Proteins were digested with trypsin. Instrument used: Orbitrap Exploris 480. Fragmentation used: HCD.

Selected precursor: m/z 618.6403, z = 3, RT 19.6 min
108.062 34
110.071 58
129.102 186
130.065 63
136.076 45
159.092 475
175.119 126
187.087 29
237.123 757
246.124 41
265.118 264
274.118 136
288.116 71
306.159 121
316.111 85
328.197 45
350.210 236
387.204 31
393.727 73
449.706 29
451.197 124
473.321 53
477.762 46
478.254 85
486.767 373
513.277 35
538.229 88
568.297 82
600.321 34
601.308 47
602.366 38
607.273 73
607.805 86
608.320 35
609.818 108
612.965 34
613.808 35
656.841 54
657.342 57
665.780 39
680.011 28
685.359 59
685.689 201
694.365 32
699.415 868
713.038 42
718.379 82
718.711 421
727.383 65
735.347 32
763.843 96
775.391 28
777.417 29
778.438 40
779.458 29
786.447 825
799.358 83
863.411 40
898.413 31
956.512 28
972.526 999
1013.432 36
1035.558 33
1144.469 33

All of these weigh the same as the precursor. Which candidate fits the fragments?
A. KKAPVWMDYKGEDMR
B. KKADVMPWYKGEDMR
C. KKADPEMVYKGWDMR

Select A (KKAPVWMDYKGEDMR). Matching b and y ions: 13 for A, 10 for B and 7 for C.

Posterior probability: 99%
Ions assigned: 129.102 [b2 2+] | 136.076 [imm. Y] | 159.092 [imm. W] | 175.119 [y1] | 306.159 [y2] | 449.706 [y7 2+] | 612.965 [prec-NH3 3+] | 665.780 [y10 2+] | 735.347 [y6] | 763.843 [y12 2+] | 799.358 [y13 2+] | 863.411 [y14 2+] | 898.413 [y7] | 956.512 [b8] | 1013.432 [y8] | 1144.469 [y9]